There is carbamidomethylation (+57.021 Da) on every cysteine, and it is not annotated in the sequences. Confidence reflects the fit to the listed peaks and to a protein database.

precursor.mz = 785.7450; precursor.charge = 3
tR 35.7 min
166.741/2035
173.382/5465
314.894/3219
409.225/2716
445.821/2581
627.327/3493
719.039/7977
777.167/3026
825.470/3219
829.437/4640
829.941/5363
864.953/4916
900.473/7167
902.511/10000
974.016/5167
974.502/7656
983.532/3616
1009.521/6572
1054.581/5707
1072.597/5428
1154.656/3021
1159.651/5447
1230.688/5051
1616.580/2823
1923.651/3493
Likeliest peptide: ISHAFAAGVQGYVASAHDLATIR
Estimated probability: 90%
Monoisotopic mass: 2354.2131 Da | Precursor error: +0.0 ppm | Bonds covered: 9 of 22 | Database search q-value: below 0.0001 | Organism: Ferrimicrobium acidiphilum
Marked peaks:
166.741/2035 unassigned
173.382/5465 unassigned
314.894/3219 unassigned
409.225/2716 b4
445.821/2581 unassigned
627.327/3493 b6
719.039/7977 y21+++
777.167/3026 unassigned
825.470/3219 y7
829.437/4640 y16++
829.941/5363 y16++ 13C
864.953/4916 y17++
900.473/7167 y18++
902.511/10000 unassigned
974.016/5167 y19++
974.502/7656 unassigned
983.532/3616 y9
1009.521/6572 y20++
1054.581/5707 y10
1072.597/5428 unassigned
1154.656/3021 unassigned
1159.651/5447 unassigned
1230.688/5051 unassigned
1616.580/2823 unassigned
1923.651/3493 unassigned

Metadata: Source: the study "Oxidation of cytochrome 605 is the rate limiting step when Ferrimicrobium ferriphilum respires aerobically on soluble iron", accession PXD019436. Biological source: Ferrimicrobium acidiphilum DSM 19497. Sample conditions: strain: DSM 19497; material: cells. Enzymatic digestion was performed using trypsin. Peptides were fragmented with HCD and the spectra were recorded on Orbitrap Fusion.